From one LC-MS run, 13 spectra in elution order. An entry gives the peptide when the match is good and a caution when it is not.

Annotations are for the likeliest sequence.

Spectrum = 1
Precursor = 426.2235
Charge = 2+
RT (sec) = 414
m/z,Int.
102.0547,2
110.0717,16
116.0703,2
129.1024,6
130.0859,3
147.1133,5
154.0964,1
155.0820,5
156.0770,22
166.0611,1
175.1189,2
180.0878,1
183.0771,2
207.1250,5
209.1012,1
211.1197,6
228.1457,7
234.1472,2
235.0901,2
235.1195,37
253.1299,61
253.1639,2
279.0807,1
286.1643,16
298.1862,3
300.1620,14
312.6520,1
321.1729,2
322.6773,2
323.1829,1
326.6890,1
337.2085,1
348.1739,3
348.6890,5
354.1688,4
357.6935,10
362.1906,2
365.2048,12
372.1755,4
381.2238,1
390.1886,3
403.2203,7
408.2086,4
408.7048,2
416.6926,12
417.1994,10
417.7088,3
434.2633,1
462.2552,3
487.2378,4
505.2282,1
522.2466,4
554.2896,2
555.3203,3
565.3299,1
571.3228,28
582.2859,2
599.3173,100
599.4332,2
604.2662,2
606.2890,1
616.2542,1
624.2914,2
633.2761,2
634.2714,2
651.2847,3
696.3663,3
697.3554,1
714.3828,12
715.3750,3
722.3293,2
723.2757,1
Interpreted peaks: none made
Ranking: not identified

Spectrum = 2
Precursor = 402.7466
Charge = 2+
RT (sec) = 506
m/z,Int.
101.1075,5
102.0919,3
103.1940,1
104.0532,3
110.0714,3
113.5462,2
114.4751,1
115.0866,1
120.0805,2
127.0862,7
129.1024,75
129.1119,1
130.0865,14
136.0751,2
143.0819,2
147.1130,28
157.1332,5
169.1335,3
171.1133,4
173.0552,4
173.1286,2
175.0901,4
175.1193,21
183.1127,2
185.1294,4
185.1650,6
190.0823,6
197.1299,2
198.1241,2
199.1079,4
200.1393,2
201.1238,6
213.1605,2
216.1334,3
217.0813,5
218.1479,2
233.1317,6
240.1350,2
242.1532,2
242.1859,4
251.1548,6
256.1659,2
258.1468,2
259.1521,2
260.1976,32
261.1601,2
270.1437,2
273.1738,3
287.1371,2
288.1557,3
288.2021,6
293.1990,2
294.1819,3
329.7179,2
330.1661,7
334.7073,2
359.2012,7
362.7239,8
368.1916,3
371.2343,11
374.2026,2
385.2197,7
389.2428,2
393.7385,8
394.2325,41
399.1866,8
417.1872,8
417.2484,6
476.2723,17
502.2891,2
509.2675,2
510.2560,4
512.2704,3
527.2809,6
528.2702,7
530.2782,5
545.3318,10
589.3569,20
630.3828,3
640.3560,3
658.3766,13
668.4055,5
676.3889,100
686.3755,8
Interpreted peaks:
ion	m/z
y6	676.3889
y1-H2O	129.1024
parent-NH3(2+)	394.2325
y2	260.1976
y1	147.1130
y5	589.3569
y4	476.2723
y1-NH3	130.0865
b6	658.3766
parent-H2O(2+)	393.7385
int ISE	330.1661
b5-NH3	528.2702
b5-H2O	527.2809
int SI	201.1238
a1	101.1075
int SE	217.0813
b2-NH3	199.1079
y2-H2O	242.1859
int SIS	288.1557
b2	216.1334
a6	630.3828
int SI-CO	173.1286
y3	389.2428
int SI-H2O	183.1127
b2-H2O	198.1241
int SIS-H2O	270.1437
Ranking:
1. KSISELK, probability 95%

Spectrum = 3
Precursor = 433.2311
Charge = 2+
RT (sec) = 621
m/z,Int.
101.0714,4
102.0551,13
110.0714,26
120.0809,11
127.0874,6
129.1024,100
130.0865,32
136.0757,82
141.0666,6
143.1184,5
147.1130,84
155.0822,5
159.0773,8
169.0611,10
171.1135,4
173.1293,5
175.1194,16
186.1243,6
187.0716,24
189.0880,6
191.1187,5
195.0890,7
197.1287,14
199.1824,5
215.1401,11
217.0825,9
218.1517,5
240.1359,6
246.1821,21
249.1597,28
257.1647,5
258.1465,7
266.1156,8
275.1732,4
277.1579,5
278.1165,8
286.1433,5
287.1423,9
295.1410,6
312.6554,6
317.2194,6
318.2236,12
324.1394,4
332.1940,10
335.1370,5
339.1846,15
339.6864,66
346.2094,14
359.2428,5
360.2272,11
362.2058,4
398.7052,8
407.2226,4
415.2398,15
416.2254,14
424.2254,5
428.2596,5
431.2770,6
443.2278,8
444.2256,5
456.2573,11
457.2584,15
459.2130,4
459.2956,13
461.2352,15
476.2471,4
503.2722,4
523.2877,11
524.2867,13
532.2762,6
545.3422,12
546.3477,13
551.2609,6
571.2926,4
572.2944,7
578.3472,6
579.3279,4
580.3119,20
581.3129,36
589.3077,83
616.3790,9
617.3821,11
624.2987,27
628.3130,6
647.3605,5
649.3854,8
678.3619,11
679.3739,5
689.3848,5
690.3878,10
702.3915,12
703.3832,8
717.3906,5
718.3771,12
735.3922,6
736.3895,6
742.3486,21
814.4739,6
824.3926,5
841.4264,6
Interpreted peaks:
ion	m/z
y1-H2O	129.1024
y1	147.1130
y1-NH3	130.0865
b2	187.0716
y5	580.3119
a1	102.0551
b2-H2O	169.0611
a2	159.0773
a3	258.1465
b6	572.2944
y7	736.3895
parent-H2O(2+)	424.2254
b3	286.1433
y6	679.3739
y4-NH3	476.2471
Ranking:
1. EGVSKAM[+15.9949]K, probability 55%

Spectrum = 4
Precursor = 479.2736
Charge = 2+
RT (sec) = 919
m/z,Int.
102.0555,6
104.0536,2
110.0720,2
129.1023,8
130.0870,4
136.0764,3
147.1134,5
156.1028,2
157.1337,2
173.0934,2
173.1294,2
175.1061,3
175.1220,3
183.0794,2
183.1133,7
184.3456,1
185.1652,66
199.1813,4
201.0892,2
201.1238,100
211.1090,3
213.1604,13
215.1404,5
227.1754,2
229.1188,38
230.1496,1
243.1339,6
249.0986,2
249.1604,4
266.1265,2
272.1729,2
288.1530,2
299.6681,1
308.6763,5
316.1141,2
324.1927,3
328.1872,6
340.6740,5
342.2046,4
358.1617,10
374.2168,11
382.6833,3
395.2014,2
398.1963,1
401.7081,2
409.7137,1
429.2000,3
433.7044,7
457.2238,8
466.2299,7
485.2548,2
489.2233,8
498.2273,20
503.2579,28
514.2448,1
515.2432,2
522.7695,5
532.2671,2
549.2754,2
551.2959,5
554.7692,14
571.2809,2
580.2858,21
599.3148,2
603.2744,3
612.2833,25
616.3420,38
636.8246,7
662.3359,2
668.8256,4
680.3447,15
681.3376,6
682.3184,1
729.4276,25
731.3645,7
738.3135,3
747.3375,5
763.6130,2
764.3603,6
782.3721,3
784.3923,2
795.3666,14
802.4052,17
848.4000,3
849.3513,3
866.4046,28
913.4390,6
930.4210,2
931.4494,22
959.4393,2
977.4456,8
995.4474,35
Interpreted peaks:
ion	m/z
a2	201.1238
b2	229.1188
y5	616.3420
y4	503.2579
y6	729.4276
y3	374.2168
a1	102.0555
y5(2+)	308.6763
b3	342.2046
b2-H2O	211.1090
b3-H2O	324.1927
y1	175.1220
y5-NH3	599.3148
y4-H2O	485.2548
y5-H2O(2+)	299.6681
Ranking:
1. EVIIEAQR, probability 70%

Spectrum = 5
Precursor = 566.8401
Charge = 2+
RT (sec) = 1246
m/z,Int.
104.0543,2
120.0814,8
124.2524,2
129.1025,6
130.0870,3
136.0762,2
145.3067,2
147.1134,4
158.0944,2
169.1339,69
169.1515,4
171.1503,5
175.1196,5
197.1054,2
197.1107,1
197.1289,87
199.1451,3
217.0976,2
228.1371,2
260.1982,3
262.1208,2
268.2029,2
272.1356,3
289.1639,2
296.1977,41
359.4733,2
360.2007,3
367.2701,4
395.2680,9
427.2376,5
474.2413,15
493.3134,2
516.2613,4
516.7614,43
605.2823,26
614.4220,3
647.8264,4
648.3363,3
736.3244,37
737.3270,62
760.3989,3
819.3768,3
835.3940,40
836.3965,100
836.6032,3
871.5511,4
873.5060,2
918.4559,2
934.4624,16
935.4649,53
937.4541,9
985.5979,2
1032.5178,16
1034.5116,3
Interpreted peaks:
ion	m/z
imm. F	120.0814
y1-H2O	129.1025
y7	871.5511
y1	147.1134
y1-NH3	130.0870
y5	614.4220
y2	260.1982
b6	760.3989
b2	262.1208
y8	985.5979
y8(2+)	493.3134
Ranking:
1. FNEKLQIIK, probability 65%
Likely co-fragmented peptide: VPVVMMNANR (2+, m/z 565.79): y1 175.1196, b2 197.1289, y2 289.1639, b3 296.1977, y3 360.2007, b4 395.2680, y4 474.2413, y5 605.2823, y6 736.3244, y7 835.3940, y8 934.4624

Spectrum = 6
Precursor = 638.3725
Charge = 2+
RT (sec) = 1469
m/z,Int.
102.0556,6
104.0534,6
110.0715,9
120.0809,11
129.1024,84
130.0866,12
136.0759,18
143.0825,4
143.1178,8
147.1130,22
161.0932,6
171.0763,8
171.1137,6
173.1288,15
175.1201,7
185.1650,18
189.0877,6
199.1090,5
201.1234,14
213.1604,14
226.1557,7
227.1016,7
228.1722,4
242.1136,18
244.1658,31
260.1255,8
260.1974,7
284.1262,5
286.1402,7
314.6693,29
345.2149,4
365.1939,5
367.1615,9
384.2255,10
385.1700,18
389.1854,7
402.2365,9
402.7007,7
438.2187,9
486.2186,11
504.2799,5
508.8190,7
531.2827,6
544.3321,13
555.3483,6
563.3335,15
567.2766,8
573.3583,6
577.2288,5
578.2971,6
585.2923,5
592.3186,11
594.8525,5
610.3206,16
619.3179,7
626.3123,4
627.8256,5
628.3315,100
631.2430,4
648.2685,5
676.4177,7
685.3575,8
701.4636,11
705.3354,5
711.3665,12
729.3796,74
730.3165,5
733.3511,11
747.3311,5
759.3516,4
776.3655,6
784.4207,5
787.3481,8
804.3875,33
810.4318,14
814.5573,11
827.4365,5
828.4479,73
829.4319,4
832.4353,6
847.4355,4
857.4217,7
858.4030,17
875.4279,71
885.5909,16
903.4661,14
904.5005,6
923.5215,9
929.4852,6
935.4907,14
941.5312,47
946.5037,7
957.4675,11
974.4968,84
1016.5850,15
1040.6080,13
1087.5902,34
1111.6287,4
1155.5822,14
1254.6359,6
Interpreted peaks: none made
Ranking: not identified
Several fragments fit a peptide of similar m/z: VKFEDNAAVIVTPEGTPK (3+, m/z 639.01): y1 147.1130, b2 228.1722, y2 244.1658, y3 345.2149, y4 402.2365, b4 504.2799, y6 628.3315, y7 729.3796, b6 733.3511, b7 804.3875, y8 828.4479, b8 875.4279, y9 941.5312, b9 974.4968, y11 1111.6287

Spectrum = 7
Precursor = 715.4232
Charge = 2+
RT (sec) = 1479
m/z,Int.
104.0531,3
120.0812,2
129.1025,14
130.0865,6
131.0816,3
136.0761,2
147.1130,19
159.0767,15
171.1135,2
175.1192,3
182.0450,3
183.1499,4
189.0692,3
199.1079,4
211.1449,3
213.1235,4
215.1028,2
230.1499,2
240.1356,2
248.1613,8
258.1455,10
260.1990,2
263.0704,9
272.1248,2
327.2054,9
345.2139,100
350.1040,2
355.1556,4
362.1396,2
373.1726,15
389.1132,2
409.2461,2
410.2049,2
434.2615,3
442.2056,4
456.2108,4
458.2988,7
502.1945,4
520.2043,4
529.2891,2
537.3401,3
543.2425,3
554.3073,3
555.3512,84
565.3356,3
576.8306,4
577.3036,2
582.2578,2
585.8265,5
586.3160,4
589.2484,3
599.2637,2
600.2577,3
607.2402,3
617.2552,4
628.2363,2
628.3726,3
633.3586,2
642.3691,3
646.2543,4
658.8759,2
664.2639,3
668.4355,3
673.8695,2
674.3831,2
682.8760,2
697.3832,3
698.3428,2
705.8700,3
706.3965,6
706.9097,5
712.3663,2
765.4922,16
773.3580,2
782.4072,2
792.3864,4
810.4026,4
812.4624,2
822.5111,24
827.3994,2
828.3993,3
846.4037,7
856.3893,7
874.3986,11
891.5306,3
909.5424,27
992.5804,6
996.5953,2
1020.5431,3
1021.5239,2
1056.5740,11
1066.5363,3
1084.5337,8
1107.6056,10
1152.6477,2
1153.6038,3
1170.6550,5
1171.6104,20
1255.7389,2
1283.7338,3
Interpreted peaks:
ion	m/z
y1	147.1130
y1-H2O	129.1025
y1-NH3	130.0865
parent-NH3(2+)	706.9097
b11(2+)	585.8265
b11	1170.6550
b11-H2O(2+)	576.8306
b12	1283.7338
y4	434.2615
b12(2+)	642.3691
b2	171.1135
b11-H2O	1152.6477
a12	1255.7389
y12(2+)	658.8759
b9	996.5953
b7	812.4624
y2	260.1990
b12-H2O(2+)	633.3586
Ranking:
1. IGEKIRDAISSIK, probability 65%
Likely co-fragmented peptide: TGVDM[+15.9949]SGPIPLPTK (2+, m/z 714.88): b2 159.0767, y2 248.1613, b3 258.1455, y3 345.2139, b4 373.1726, y4 458.2988, b5 520.2043, y5 555.3512, b6 607.2402, b7 664.2639, y6 668.4355, y7 765.4922, y8 822.5111, b9 874.3986, y9 909.5424, y10 1056.5740, b11 1084.5337, y11 1171.6104

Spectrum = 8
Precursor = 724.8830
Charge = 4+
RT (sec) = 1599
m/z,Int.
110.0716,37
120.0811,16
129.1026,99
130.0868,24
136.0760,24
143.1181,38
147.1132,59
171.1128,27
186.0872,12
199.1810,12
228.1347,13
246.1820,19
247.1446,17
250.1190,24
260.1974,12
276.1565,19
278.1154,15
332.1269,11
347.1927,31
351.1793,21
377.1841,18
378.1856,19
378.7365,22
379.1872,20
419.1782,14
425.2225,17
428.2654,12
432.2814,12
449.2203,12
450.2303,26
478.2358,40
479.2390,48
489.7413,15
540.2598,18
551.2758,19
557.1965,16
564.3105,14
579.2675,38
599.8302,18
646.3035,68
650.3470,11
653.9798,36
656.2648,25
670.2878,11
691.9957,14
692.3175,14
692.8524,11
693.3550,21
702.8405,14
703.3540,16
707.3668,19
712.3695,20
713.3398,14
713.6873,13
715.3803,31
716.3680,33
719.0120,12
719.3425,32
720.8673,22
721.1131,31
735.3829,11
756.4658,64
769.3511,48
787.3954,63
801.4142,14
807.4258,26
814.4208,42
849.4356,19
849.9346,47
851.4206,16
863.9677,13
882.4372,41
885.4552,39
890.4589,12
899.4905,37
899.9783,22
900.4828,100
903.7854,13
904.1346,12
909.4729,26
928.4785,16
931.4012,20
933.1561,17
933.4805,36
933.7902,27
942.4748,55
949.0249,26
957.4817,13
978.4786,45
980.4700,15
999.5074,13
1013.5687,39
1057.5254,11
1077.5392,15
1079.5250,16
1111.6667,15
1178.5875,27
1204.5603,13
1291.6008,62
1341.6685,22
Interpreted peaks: none made
Ranking: unidentified

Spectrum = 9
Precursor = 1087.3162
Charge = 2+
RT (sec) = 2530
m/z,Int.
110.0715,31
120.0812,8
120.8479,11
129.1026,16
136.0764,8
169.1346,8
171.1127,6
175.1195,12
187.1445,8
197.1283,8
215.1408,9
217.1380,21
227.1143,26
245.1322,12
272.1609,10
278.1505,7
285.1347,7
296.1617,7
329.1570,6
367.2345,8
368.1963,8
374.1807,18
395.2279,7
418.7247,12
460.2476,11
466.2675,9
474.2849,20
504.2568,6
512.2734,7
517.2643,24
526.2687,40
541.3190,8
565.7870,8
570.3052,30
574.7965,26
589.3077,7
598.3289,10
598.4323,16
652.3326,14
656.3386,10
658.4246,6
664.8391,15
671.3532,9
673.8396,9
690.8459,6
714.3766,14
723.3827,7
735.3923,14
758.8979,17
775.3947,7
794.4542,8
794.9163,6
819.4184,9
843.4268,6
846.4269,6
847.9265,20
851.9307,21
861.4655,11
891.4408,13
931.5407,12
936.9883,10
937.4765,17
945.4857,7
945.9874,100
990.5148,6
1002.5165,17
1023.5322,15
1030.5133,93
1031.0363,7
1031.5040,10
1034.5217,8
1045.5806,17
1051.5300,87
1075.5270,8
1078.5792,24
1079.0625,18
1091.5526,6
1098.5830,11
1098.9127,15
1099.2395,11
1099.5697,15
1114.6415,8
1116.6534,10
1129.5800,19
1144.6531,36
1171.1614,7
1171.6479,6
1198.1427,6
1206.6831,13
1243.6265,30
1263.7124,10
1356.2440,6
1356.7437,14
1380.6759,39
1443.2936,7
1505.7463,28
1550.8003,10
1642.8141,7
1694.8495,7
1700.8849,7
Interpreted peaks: none made
Ranking: unassigned
Several fragments fit a peptide of similar m/z: LGLPVGSGIHNVPSAWDWLR (2+, m/z 1087.58): b2 171.1127, y1 175.1195, y3 474.2849, y4 589.3077, y6 846.4269, b10 931.5407, y8 1030.5133, b11 1045.5806, y9 1129.5800, b12 1144.6531, y10 1243.6265, y11 1380.6759, y15 1694.8495, b17 1700.8849

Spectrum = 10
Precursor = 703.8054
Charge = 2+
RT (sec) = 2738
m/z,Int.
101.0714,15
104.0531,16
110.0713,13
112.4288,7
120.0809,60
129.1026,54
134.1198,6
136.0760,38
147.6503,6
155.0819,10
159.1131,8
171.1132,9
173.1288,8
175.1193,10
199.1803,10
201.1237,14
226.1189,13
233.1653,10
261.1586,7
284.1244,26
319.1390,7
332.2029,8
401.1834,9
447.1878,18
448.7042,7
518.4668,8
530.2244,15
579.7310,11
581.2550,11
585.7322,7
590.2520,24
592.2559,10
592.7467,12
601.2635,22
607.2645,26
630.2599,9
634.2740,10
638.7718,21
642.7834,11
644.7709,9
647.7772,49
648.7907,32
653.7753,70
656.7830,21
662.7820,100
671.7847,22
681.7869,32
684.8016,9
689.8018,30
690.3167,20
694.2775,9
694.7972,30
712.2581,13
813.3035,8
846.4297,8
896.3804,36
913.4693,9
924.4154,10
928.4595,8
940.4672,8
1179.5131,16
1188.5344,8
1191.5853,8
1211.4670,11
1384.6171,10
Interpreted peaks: none made
Ranking: unidentified

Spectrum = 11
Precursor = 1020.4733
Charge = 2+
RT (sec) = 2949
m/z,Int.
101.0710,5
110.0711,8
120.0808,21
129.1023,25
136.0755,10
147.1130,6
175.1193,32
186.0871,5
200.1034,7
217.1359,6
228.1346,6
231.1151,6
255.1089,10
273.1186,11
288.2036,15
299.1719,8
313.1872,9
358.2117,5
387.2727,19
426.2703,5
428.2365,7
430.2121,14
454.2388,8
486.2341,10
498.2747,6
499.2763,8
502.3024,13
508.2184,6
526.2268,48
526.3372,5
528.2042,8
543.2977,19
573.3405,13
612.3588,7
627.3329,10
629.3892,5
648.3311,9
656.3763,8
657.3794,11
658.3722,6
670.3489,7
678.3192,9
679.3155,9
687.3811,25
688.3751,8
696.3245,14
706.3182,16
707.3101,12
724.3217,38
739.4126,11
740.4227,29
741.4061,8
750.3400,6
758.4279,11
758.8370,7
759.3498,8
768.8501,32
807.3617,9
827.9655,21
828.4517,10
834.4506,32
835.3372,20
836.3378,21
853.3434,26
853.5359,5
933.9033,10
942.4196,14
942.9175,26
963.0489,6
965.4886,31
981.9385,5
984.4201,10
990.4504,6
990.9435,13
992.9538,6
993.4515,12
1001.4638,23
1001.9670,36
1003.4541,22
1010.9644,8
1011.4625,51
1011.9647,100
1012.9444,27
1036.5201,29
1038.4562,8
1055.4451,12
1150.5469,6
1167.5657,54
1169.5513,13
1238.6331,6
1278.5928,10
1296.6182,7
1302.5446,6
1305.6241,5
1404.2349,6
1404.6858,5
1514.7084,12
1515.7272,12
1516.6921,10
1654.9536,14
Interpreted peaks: none made
Ranking: unknown

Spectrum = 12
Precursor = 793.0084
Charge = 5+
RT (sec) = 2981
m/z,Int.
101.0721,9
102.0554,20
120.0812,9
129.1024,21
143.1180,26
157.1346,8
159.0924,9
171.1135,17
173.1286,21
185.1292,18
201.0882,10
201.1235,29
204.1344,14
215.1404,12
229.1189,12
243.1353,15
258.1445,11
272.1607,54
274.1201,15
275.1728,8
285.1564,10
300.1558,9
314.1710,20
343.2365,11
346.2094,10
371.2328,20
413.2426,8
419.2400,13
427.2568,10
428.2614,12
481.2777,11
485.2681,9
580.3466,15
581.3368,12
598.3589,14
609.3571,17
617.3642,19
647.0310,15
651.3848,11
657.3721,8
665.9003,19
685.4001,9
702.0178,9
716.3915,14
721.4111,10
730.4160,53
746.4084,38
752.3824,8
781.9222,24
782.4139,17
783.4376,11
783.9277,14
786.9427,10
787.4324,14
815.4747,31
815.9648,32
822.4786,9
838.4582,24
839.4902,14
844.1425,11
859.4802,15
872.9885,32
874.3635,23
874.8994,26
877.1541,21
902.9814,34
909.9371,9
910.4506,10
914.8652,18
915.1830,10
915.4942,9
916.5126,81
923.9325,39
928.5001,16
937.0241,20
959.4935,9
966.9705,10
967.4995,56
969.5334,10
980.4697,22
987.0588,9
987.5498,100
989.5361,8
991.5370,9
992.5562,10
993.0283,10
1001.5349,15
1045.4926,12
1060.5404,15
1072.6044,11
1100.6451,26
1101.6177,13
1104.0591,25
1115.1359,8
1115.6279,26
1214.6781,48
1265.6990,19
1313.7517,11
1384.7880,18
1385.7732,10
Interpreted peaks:
ion	m/z
y12(2+)	730.4160
b16(2+)	923.9325
y15(2+)	872.9885
y14(2+)	815.4747
b17(2+)	980.4697
imm. E	102.0554
y16(2+)	937.0241
y11(2+)	665.9003
y10(2+)	609.3571
y16-NH3(2+)	928.5001
y17(2+)	1001.5349
y3	419.2400
y11-NH3	1313.7517
y17-NH3(2+)	993.0283
y12-H2O(2+)	721.4111
imm. F	120.0812
imm. Q	101.0721
Ranking:
1. SSSNFDEKYAKFVEDVLEQDGIELETLAQKKPFR, probability 90%
Likely co-fragmented peptide: TVAVNLAGIEGTLAAGK (2+, m/z 792.95): b2 201.1235, y2 204.1344, b3 272.1607, y3 275.1728, y4 346.2094, b4 371.2328, b6 598.3589, y7 617.3642, y8 746.4084, y10 916.5126, y11 987.5498, y13 1214.6781, y15 1384.7880

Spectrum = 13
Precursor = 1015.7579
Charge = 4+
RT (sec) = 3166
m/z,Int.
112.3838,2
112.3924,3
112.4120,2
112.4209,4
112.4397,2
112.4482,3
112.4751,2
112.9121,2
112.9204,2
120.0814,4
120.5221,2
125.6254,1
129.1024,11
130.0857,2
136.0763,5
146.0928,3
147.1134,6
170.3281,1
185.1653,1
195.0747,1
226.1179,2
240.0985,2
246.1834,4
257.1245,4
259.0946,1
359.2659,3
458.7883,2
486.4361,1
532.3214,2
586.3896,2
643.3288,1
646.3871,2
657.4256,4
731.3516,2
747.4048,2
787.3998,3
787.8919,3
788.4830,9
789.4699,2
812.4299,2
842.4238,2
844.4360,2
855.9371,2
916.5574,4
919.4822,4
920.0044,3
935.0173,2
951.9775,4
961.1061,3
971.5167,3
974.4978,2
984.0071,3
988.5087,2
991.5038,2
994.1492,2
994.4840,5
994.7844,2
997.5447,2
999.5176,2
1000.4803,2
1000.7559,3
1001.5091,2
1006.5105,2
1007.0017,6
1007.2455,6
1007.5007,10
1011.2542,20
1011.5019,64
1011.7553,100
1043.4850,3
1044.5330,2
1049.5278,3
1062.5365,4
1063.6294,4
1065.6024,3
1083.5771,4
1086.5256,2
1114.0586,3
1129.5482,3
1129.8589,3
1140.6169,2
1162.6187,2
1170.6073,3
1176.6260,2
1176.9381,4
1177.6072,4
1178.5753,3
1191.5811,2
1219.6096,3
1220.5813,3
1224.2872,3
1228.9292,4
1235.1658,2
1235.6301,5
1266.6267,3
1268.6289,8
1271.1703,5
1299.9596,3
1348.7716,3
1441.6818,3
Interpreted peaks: none made
Ranking: unassigned

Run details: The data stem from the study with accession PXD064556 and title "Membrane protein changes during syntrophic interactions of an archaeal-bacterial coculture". Species listed for the study: Nitratidesulfovibrio vulgaris str. Hildenborough and Methanococcus maripaludis S2. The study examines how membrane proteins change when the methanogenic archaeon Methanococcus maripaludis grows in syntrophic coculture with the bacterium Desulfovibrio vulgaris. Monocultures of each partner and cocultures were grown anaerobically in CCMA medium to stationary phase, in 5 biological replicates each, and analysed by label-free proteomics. Conditions of this sample: treatment: monoculture; material: whole cells; medium: CCMA medium, anaerobic, 37 °C; time: stationary phase. Proteins were subjected to digestion with trypsin. The mass spectrometer used was Orbitrap Exploris 480, with HCD as the fragmentation method.